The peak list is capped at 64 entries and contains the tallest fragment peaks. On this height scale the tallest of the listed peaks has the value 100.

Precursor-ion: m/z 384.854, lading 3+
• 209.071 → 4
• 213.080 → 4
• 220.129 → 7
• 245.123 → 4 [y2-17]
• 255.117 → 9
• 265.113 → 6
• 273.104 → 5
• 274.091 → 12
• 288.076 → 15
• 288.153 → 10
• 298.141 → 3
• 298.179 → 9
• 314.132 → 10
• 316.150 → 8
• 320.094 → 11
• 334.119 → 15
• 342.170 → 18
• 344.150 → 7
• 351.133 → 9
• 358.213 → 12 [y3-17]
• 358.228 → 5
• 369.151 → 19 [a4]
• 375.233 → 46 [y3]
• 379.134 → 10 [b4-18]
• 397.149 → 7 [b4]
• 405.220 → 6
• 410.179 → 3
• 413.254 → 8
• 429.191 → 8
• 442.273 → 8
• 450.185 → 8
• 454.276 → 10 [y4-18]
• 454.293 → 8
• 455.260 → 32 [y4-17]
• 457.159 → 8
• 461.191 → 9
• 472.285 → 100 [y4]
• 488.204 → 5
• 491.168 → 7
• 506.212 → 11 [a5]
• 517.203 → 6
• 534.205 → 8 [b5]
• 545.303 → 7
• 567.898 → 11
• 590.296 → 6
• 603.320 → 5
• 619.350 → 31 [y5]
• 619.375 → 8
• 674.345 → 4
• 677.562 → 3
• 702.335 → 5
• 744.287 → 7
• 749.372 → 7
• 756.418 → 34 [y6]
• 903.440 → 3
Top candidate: DGSHHFPISR
Certainty: 90%
Modified residues: none | Formula: C50H73N17O15 | Monoisotopic mass: 1151.5472 Da | Intensity explained: 50% | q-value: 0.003 | Measured neutral mass: 1151.540 Da | Residues the ladder does not order: D1-H4, I8-R10

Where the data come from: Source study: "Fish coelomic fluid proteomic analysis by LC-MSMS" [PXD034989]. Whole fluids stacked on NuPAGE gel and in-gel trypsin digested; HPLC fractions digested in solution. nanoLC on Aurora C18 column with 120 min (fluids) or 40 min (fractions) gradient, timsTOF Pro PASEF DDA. Protease: trypsin. Mass spectrometer used: timsTOF Pro.